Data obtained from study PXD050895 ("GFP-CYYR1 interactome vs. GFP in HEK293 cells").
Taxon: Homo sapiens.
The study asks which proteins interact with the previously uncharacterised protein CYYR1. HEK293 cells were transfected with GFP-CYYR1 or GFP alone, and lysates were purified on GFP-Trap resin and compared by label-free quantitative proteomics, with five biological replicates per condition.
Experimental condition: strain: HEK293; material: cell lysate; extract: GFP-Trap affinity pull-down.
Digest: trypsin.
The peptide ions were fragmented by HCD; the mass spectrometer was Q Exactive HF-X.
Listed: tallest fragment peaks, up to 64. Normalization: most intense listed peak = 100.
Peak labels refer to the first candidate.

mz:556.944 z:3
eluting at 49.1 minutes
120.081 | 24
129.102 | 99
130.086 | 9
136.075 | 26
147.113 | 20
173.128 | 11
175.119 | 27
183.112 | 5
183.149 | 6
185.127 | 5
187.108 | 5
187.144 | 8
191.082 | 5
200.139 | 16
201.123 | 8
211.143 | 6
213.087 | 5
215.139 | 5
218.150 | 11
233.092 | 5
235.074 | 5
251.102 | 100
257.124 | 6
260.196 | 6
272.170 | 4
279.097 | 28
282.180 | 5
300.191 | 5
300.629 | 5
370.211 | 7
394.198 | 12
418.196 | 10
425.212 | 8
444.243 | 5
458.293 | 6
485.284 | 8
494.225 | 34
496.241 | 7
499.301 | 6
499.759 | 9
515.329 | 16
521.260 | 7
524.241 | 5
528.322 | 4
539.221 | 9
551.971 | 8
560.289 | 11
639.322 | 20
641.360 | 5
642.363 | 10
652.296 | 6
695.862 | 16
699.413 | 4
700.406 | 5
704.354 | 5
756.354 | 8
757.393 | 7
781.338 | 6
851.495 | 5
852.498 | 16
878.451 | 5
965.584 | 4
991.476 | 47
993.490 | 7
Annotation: 147.113 (y1+) | 218.150 (y2+) | 521.260 (y5+) | 652.296 (y6+) | 781.338 (y7+) | 991.476 (y9+) | 496.241 (y9++) | 560.289 (y10++) | 639.322 (y12++) | 695.862 (y13++) | 279.097 (b2+) | 129.102 (y1-H2O+) | 130.086 (y1-NH3+) | 200.139 (y2-H2O+) | 201.123 (y2-NH3+) | 757.393 (b7-H2O+) | 251.102 (a2+) | 183.149 (internal PL-CO) | 211.143 (internal PL) | 136.075 (imm Y)
Candidates:
#1 DYISAKPLEMSSEAK: 99%
Modifications: none | Formula: C72H117N17O26S | Bonds covered: 9 of 14 | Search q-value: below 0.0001 | Taxon: Homo sapiens | Stretches of unproven order: D1-Y2, S4-A5, P7-L8, S11-E13